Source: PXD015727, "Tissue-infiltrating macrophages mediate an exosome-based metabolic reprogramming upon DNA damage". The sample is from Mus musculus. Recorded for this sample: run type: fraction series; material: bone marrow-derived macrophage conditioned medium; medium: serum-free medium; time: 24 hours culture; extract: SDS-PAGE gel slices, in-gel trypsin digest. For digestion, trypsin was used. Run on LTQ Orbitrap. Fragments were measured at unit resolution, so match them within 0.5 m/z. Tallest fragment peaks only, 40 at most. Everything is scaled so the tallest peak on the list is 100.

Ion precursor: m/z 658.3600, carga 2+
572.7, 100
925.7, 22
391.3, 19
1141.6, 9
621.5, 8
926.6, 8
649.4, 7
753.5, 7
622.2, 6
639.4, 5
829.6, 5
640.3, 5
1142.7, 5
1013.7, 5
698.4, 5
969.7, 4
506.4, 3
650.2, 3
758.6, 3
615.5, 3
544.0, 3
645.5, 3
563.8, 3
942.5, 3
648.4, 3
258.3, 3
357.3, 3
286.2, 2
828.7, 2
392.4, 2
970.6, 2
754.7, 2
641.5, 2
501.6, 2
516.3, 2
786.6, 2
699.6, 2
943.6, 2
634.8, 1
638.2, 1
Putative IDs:
1. (+57.02)-DLALAIRDSER (moderate, 70%)
2. D(+57.02)LALAIRDSER (very low, 5%)
Positional isomers that this scan does not fully resolve.
Observed mass: 1314.705 Da
What each peak is under the best match:
a2 258.3
b3 357.3
y3 391.3
y3 M+1 392.4
y4 506.4
y10²⁺ 572.7
y5-NH3 645.5
prec-H2O²⁺ 649.4
y6-NH3 758.6
y7-H2O 828.7
y7-NH3 829.6
b8 925.7
b8 M+1 926.6
y8-NH3 942.5
y8-NH3 M+1 943.6
y9-NH3 1013.7
b10 1141.6
b10 M+1 1142.7